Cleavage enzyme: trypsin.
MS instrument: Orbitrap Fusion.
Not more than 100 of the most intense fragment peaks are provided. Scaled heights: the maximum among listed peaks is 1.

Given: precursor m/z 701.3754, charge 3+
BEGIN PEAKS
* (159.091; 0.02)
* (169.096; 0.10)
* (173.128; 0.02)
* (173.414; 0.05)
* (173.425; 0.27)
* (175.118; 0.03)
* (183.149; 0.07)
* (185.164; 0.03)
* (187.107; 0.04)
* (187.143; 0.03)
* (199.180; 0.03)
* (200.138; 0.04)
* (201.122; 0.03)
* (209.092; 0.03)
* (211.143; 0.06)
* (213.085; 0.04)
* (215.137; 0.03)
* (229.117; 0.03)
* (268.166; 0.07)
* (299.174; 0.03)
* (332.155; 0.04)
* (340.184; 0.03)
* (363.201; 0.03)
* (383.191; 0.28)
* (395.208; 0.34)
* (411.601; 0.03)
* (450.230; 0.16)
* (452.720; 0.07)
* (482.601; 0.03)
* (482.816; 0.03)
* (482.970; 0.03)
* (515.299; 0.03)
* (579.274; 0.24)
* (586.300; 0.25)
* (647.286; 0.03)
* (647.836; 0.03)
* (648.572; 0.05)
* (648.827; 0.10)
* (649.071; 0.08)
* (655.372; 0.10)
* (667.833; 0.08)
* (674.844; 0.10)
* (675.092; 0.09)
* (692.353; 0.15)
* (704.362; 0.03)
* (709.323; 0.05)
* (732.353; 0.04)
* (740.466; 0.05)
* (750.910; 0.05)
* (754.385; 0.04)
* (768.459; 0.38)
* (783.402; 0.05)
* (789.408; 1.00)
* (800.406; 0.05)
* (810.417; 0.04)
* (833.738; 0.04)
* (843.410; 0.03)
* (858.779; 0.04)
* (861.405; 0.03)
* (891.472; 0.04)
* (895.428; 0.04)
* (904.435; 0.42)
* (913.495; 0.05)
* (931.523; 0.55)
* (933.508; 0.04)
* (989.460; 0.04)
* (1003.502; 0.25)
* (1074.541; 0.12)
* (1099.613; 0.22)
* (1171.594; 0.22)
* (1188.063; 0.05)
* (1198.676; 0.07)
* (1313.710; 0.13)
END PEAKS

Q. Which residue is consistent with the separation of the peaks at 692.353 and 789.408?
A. A difference of 97.055 is observed; it matches proline (P), residue mass 97.053.

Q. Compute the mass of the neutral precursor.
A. First m/z − 1.00728, then × 3: 2101.104 Da.

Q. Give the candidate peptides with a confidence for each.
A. KIVEQGIYPAVDPLESTSR
Reliability: very strong, 99%

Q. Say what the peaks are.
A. 175.118: y1, 363.201: y3, 450.230: y4, 579.274: y5, 692.353: y6, 789.408: y7, 395.208: y7(2+), 904.435: y8, 452.720: y8(2+), 1003.502: y9, 1074.541: y10, 1171.594: y11, 586.300: y11(2+), 667.833: y12(2+), 655.372: b6, 768.459: b7, 931.523: b8, 1099.613: b10, 1198.676: b11, 1313.710: b12, 740.466: a7, 169.096: int(PA), 183.149: int(PL-28), 201.122: int(VE-28), 211.143: int(PL), 213.085: int(DP), 229.117: int(VE), 268.166: int(PAV), 340.184: int(PLE), 383.191: int(PAVD)